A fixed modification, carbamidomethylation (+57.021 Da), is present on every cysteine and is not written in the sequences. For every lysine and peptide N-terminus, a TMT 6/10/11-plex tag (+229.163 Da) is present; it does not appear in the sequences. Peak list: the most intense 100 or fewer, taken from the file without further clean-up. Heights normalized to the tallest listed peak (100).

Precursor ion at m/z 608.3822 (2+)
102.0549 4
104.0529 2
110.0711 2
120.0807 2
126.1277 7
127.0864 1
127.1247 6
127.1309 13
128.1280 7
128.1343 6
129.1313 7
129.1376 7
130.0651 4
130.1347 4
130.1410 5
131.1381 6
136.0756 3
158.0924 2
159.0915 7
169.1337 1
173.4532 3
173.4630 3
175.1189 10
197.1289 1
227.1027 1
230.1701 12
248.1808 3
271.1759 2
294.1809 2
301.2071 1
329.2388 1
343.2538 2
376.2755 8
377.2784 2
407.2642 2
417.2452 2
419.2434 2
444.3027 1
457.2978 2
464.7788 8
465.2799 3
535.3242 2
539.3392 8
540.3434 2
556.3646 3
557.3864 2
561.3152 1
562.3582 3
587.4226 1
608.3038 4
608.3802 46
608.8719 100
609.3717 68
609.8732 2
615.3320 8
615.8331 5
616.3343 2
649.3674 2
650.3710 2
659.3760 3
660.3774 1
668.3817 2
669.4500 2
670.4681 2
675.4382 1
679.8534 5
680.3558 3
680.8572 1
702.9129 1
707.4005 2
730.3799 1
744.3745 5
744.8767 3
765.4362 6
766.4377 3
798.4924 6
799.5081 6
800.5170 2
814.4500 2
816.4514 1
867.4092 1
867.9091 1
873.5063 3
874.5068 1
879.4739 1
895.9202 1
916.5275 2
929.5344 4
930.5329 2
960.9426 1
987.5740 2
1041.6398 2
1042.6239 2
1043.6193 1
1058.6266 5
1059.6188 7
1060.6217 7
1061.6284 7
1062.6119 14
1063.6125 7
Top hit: LTILELER
Confidence: 99%
Molecular formula: C52[13C]4H99N12[15N]O16 | Mass error: +5.0 ppm | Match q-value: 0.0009 | Protein match: Coiled-coil domain-containing protein 157 (CCDC157, Q569K6) | Residues: 523-530 | Organism: Homo sapiens | Observed mass: 1214.750 Da | Residues the ladder does not order: L6-E7
Ion assignments:
- imm(E), 102.0549
- reporter, 126.1277
- reporter, 127.1247
- reporter, 127.1309
- reporter, 128.1280
- reporter, 128.1343
- reporter, 129.1313
- reporter, 129.1376
- reporter, 130.1347
- reporter, 130.1410
- reporter, 131.1381
- y1-NH3, 158.0924
- y1, 175.1189
- whole tag, 230.1701
- b1, 343.2538
- y3, 417.2452
- b2, 444.3027
- b3, 557.3864
- p++, 608.3802
- y5, 659.3760
- y5 M+1, 660.3774
- b4, 670.4681
- b5, 799.5081
- b5 M+1, 800.5170
- y7, 873.5063
- y7 M+1, 874.5068
- b7, 1041.6398

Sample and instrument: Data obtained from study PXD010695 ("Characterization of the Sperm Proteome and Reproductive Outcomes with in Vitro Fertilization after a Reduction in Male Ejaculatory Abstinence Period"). The analysed material came from Homo sapiens. The sample: material: sperm from semen; clinical group: normal. Digestion protease: trypsin. Acquisition: HCD on Orbitrap Fusion.